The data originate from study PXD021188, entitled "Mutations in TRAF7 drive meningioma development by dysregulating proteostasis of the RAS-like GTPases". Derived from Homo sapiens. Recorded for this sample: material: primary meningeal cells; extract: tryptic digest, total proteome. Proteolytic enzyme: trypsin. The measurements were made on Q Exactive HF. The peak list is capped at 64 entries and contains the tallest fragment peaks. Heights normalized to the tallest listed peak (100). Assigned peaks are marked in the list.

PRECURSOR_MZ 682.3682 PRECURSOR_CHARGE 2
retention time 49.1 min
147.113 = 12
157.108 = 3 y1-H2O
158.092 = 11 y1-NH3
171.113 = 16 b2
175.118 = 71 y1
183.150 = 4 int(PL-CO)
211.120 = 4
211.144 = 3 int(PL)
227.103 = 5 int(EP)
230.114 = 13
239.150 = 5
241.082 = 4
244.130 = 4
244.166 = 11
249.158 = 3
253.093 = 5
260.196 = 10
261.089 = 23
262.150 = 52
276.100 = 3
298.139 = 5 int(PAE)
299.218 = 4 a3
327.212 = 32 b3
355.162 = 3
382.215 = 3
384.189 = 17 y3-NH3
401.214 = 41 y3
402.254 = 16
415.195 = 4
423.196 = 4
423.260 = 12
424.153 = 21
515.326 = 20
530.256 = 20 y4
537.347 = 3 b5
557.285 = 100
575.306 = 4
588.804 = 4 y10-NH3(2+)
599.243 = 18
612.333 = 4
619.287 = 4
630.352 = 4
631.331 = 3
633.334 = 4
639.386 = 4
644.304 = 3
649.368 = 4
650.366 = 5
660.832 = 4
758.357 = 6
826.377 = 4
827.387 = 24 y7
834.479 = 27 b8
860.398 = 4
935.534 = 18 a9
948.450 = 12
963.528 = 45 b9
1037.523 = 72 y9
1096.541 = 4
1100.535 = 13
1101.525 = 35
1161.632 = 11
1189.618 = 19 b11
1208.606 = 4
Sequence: VARPLPAEEPER
P(correct): 0.99
PTMs: none; Chemical formula: C59H98N18O19; Cleavages seen: 6 of 11; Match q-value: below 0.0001; Protein match: DNA (cytosine-5)-methyltransferase 1 (DNMT1, P26358); Residues: 213-224; Taxon: Homo sapiens; Neutral mass: 1362.722 Da